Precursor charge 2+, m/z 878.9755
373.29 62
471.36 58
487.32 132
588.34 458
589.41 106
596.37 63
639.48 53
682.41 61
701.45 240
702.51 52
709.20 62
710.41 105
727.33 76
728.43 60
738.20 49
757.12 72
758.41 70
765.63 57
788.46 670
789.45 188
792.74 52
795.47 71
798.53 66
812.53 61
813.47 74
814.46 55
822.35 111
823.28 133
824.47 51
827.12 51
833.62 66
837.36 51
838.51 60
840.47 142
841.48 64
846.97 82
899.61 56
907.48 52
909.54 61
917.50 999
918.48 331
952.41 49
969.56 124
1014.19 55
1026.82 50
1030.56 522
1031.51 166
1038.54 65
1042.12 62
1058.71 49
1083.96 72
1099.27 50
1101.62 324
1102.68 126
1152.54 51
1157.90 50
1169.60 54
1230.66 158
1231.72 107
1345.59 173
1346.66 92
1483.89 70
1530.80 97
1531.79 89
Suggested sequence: ILGQDEAIESITNVVR
Certainty: 0.99
Modified residues: none
Mass error: -0.1 ppm
Explained intensity: 77%
Bonds covered: 12 of 15
Protein match: ATP-dependent Clp protease subunit (TCDM_09350, V5AQ73)
Residues: 457-472
Organism: Trypanosoma cruzi
Interpreted peaks: [(373.29, "y3"), (487.32, "y4"), (588.34, "y5"), (701.45, "y6"), (788.46, "y7"), (917.50, "y8"), (1030.56, "y9"), (1101.62, "y10"), (1230.66, "y11"), (1345.59, "y12"), (1530.80, "y14"), (727.33, "b7"), (840.47, "b8"), (969.56, "b9"), (1169.60, "b11"), (1483.89, "b14"), (899.61, "y8-H2O"), (813.47, "y15-H2O^2+"), (710.41, "b7-NH3"), (952.41, "b9-NH3"), (1038.54, "b10-H2O"), (1152.54, "b11-NH3"), (812.53, "a8"), (822.35, "b8-H2O or y15^2+"), (589.41, "y5 iso1"), (702.51, "y6 iso1"), (789.45, "y7 iso1"), (841.48, "b8 iso1"), (918.48, "y8 iso1"), (1031.51, "y9 iso1"), (1102.68, "y10 iso1"), (1231.72, "y11 iso1"), (1346.66, "y12 iso1"), (1531.79, "y14 iso1")]

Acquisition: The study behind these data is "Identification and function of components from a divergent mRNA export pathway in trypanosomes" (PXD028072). The analysed material came from Trypanosoma cruzi Dm28c. Conditions of this sample: strain: Dm28c; genotype: wild type. Digestion of the proteins employed trypsin. Instrument of acquisition: LTQ Orbitrap XL ETD. MS2 resolution: low (0.5 m/z tolerance).